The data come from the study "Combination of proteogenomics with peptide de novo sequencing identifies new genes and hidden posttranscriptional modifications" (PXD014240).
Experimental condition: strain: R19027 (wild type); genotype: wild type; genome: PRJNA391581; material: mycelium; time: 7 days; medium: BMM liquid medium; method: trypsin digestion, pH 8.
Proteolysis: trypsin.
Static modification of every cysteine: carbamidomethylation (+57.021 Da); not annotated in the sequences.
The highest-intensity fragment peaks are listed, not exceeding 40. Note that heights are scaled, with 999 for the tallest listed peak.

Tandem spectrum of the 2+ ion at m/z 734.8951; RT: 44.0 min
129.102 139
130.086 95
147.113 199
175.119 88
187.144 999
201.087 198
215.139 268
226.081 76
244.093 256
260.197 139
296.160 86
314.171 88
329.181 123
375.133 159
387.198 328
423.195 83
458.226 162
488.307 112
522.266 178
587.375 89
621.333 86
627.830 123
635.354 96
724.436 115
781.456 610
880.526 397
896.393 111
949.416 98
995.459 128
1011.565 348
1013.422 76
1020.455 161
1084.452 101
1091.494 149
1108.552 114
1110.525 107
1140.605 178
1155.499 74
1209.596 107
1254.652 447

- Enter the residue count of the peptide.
  Length: 13 residues.

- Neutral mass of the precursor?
  With 1.00728 as the proton mass, (m/z − 1.00728) × 2 = 1467.776 Da.

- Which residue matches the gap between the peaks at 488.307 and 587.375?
  That is a gap of 99.068, so it matches valine (V) (residue mass 99.068).

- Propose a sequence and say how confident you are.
  TINEMVGHVEVLK
Certainty: secure, 99%

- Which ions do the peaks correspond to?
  [(129.102, "y1-H2O"), (130.086, "y1-NH3"), (147.113, "y1"), (187.144, "a2"), (215.139, "b2"), (226.081, "internal NE-H2O"), (244.093, "internal NE"), (260.197, "y2"), (329.181, "b3"), (375.133, "internal NEM"), (458.226, "b4"), (488.307, "y4"), (587.375, "y5"), (627.830, "y11^2"), (724.436, "y6"), (781.456, "y7"), (880.526, "y8"), (1011.565, "y9"), (1110.525, "b10"), (1140.605, "y10"), (1209.596, "b11"), (1254.652, "y11")]

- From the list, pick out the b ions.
  b2, b3, b4, b10 and b11.

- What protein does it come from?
  Glutamate synthase [NADH] (SMACR_02431, A0A8S8ZNE8), residues 1241 to 1253.